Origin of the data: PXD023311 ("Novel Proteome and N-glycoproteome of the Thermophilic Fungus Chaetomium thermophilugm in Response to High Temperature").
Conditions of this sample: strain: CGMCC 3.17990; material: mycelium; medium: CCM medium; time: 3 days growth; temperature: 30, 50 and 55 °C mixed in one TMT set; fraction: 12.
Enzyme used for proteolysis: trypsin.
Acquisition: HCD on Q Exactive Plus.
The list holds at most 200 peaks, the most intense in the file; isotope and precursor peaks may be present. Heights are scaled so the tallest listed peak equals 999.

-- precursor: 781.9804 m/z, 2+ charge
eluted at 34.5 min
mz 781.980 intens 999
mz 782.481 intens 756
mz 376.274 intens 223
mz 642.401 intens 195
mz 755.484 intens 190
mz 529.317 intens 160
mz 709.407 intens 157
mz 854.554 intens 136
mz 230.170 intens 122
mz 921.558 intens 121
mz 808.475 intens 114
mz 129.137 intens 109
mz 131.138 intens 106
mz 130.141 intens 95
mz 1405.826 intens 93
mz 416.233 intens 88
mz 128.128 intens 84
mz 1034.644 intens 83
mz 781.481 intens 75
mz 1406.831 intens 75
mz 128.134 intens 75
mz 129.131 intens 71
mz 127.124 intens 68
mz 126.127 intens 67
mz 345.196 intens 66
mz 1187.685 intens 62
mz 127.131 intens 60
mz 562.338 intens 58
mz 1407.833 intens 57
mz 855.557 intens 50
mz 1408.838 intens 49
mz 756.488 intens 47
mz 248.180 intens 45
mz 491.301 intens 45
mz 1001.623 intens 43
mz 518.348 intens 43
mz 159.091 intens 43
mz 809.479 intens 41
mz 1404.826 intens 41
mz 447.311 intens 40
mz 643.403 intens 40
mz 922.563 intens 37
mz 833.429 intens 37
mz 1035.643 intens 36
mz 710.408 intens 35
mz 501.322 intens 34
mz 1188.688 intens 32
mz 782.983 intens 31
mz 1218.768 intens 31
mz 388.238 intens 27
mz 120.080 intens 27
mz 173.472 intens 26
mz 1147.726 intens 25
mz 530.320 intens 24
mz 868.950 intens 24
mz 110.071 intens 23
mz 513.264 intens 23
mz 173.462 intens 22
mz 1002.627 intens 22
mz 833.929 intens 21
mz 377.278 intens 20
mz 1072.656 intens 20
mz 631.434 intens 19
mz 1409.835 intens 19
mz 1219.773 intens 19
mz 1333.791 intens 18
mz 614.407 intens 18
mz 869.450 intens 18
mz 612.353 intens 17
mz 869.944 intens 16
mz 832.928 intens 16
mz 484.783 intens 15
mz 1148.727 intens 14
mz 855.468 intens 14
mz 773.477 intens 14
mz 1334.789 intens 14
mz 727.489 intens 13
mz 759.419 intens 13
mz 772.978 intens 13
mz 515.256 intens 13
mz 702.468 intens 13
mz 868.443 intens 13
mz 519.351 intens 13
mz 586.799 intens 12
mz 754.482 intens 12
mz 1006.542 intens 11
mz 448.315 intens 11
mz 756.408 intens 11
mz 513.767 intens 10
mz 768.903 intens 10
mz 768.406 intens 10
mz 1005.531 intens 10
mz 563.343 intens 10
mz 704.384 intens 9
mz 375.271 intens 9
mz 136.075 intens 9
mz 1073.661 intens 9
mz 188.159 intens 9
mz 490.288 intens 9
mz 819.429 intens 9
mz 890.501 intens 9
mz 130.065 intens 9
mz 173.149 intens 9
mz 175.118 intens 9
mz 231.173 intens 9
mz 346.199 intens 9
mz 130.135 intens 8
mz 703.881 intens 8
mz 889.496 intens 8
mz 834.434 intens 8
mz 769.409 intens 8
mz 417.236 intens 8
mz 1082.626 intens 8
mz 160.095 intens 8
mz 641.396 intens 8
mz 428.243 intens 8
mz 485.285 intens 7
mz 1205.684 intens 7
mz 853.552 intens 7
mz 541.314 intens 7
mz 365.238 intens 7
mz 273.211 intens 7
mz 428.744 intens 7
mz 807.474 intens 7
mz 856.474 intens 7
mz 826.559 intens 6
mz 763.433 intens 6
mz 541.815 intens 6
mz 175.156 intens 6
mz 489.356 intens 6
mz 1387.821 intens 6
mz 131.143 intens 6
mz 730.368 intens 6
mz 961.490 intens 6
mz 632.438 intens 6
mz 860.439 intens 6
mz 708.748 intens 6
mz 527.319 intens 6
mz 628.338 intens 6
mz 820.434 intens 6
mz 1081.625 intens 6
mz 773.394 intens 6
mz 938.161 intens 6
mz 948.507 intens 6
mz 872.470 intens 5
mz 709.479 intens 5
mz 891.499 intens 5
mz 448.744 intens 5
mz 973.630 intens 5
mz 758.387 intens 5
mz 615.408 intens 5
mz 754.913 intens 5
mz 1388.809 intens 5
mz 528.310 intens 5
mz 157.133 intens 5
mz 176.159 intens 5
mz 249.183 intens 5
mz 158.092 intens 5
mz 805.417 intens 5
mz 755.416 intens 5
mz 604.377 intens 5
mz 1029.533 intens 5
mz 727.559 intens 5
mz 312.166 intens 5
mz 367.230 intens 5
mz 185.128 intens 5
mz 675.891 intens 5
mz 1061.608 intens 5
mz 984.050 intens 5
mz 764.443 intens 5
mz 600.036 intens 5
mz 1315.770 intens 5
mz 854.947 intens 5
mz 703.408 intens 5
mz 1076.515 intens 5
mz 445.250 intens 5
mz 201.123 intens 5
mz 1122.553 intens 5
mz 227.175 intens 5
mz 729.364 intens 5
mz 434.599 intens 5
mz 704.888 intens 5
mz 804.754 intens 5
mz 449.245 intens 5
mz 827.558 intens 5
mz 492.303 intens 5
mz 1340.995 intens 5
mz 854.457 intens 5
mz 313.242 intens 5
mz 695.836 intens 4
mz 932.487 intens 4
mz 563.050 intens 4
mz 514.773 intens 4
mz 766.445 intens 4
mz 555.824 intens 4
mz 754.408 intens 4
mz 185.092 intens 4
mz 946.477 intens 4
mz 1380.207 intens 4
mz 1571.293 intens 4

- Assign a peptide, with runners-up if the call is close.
  [+229.1629]-DALLLVFAN[+0.9840]K[+229.1629]
ID confidence: almost certain

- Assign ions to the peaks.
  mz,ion
120.080,imm(F)
126.127,reporter ion
127.124,reporter ion
127.131,reporter ion
128.128,reporter ion
128.134,reporter ion
129.131,reporter ion
129.137,reporter ion
130.135,reporter ion
130.141,reporter ion
131.138,reporter ion
131.143,reporter ion
157.133,internal-AL-CO
185.128,internal-AL
227.175,internal-LL
230.170,whole tag
231.173,whole tag isotope
345.196,b1
346.199,b1 isotope
376.274,y1
377.278,y1 isotope
388.238,a2
416.233,b2
417.236,b2 isotope
491.301,y2
492.303,y2 isotope
501.322,a3
529.317,b3
530.320,b3 isotope
562.338,y3
563.343,y3 isotope
614.407,a4
615.408,a4 isotope
642.401,b4
643.403,b4 isotope
709.407,y4
710.408,y4 isotope
727.489,a5
755.484,b5
756.488,b5 isotope
772.978,p-H2O++
773.477,p-H2O++ isotope
781.980,p++
782.481,p++ isotope
782.983,p++ 2nd isotope
808.475,y5
809.479,y5 isotope
826.559,a6
827.558,a6 isotope
854.554,b6
855.557,b6 isotope
921.558,y6
922.563,y6 isotope
973.630,a7
1001.623,b7
1002.627,b7 isotope
1034.644,y7
1035.643,y7 isotope
1072.656,b8
1073.661,b8 isotope
1147.726,y8
1148.727,y8 isotope
1187.685,b9
1188.688,b9 isotope
1218.768,y9
1219.773,y9 isotope

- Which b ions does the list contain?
  b1, b2, b3, b4, b5, b6, b7, b8 and b9.